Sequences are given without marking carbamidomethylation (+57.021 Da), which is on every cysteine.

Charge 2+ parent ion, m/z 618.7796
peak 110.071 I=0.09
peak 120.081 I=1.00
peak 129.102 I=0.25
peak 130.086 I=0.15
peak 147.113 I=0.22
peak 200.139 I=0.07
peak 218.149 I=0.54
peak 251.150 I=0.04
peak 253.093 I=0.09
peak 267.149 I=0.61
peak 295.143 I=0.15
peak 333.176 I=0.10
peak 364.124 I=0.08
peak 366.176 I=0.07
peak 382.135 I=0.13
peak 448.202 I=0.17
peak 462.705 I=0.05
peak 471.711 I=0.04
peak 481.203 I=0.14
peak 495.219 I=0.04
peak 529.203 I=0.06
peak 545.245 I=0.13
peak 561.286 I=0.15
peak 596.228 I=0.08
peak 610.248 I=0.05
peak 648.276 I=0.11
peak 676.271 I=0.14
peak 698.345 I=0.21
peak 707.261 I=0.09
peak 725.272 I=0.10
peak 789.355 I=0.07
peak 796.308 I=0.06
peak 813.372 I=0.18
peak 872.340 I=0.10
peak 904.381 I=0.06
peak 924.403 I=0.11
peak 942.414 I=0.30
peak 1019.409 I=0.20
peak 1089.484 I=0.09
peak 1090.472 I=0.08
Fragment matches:
mz,ion
147.11,y1 +K
218.15,y2 +A
333.18,y3 +D
448.20,y4 +D
561.29,y5 +I
698.35,y6 +H
813.37,y7 +D
942.41,y8 +E
471.71,y8²⁺
1089.48,y9 +F
545.25,y9²⁺
295.14,b2 +FF
676.27,b5 +EDH
789.36,b6 +I
904.38,b7 +D
1019.41,b8 +D
129.10,y1-H2O
130.09,y1-NH3
200.14,y2-H2O
924.40,y8-H2O
462.71,y8-H2O²⁺
267.15,a2
648.28,a5
251.15,internal HI
253.09,internal DH
364.12,internal EDH-H2O
366.18,internal DHI
382.14,internal EDH
481.20,internal DHID
495.22,internal EDHI
529.20,internal FEDH
110.07,imm(H)
120.08,imm(F)
Leading candidate: FFEDHIDDAK
How sure: 99%
Modified residues: none; Calculated monoisotopic mass: 1235.5459 Da; Intensity explained: 91%; Cleavages seen: 9 of 9; Species: Homo sapiens; Measured neutral mass: 1235.545 Da; Residues whose order the peaks leave open: none

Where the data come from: Biological source: Homo sapiens. Fragmentation mode: HCD.